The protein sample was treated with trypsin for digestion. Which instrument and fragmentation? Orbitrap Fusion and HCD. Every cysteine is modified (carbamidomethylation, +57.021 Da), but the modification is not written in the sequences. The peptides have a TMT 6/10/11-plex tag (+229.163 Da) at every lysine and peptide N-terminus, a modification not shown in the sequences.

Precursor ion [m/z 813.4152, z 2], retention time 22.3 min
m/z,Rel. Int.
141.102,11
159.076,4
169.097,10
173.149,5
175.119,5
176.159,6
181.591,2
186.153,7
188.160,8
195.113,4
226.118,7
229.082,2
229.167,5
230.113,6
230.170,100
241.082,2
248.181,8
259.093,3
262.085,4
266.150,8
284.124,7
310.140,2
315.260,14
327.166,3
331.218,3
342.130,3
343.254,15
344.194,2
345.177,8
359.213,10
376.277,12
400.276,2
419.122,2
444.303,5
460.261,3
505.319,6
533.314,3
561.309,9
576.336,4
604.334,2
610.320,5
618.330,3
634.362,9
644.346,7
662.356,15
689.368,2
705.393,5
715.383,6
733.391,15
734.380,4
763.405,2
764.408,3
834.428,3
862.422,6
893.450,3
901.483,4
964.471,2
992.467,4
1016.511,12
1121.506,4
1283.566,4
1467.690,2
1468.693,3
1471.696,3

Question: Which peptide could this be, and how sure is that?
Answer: ETTTAPADPPAPAGT (0.99)

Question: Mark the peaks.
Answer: 345.177 y4, 610.320 y7, 964.471 y11, 359.213 b1, 460.261 b2, 561.309 b3, 662.356 b4, 733.391 b5, 901.483 b7, 1016.511 b8, 159.076 y2-18, 230.113 y3-18, 327.166 y4-18, 644.346 b4-18, 715.383 b5-18, 331.218 a1, 533.314 a3, 226.118 PAG internal, 266.150 PPA internal, 284.124 PAD internal, 310.140 DPP internal, 230.170 whole tag
Likely co-fragmented peptide: LTCEEEEEK, 2+, precursor 812.91. Ions: 376.277 y1, 444.303 b2, 505.319 y2, 604.334 b3, 634.362 y3, 763.405 y4, 862.422 b5